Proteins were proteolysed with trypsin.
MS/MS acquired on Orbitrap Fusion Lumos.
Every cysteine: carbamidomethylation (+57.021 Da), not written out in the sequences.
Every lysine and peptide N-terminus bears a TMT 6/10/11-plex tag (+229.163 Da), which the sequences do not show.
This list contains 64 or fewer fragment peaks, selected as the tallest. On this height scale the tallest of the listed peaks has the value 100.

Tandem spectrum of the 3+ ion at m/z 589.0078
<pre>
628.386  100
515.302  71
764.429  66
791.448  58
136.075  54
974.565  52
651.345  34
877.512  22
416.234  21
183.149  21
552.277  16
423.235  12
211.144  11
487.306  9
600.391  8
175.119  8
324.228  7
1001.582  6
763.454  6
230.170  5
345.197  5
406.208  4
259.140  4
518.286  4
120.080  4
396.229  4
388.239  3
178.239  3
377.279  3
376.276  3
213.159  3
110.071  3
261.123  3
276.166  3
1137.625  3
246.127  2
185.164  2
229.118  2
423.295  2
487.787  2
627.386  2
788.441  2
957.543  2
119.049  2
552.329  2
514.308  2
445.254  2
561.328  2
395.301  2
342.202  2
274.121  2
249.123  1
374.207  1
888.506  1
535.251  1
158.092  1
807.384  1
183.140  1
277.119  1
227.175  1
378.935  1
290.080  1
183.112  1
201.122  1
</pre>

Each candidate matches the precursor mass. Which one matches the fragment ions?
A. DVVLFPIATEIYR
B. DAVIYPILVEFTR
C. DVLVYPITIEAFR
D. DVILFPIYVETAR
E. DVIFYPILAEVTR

B = DAVIYPILVEFTR. How many b and y ions match? 2 for A, 17 for B, 2 for C, 2 for D and 3 for E.

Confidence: confident, 99%
Peaks accounted for: 120.080 = immonium F, 136.075 = immonium Y, 158.092 = y1-NH3+, 175.119 = y1+, 183.149 = int. PI-CO, 185.164 = int. VI-CO, 201.122 = int. VE-CO, 211.144 = int. PI, 213.159 = int. VI, 227.175 = int. IL, 229.118 = int. VE, 230.170 = intact tag, 249.123 = int. FT, 259.140 = y2-NH3+, 261.123 = int. YP, 276.166 = y2+, 277.119 = int. EF, 324.228 = int. PIL, 342.202 = int. LVE, 345.197 = b1+, 374.207 = y6-NH3++, 388.239 = a2+, 406.208 = y3-NH3+, 416.234 = b2+, 423.235 = y3+, 423.295 = int. PILV, 487.306 = a3+, 487.787 = y8++, 515.302 = b3+, 535.251 = y4-NH3+, 552.277 = y4+, 600.391 = a4+, 628.386 = b4+, 651.345 = y5+, 763.454 = a5+, 764.429 = y6+, 791.448 = b5+, 877.512 = y7+, 888.506 = b6+, 957.543 = y8-NH3+, 974.565 = y8+, 1001.582 = b7+, 1137.625 = y9+